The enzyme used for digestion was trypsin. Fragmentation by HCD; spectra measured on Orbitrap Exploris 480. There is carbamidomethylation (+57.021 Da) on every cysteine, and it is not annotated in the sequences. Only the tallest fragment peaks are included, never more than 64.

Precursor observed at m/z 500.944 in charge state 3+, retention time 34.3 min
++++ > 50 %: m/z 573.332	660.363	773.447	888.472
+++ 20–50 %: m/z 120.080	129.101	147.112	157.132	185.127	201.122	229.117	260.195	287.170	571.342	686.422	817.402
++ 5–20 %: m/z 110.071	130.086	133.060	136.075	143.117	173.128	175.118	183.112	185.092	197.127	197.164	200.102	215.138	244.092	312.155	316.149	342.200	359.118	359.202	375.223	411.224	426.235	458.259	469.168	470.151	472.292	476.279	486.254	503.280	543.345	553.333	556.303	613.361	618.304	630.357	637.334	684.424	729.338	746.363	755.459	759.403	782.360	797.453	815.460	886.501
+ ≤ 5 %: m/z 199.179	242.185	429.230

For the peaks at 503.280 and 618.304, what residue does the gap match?
The step is 115.024; aspartate (D) has residue mass 115.027 and matches it.

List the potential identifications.
KLESILAQDQDLK (secure, 99%)

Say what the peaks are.
b5 = 571.342, y1-H2O = 129.101, y1 = 147.112, y2 = 260.195, y7 = 817.402, y5 = 618.304, y6-NH3 = 729.338, b5-H2O = 553.333, b6 = 684.424, y1-NH3 = 130.086, a5 = 543.345, y6 = 746.363, int. DQD = 359.118, y4-NH3 = 486.254, b4 = 458.259, y4 = 503.280, y3 = 375.223, b7 = 755.459, b2 = 242.185

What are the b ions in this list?
b2, b4, b5, b6 and b7.

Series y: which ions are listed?
y1, y2, y3, y4, y5, y6 and y7.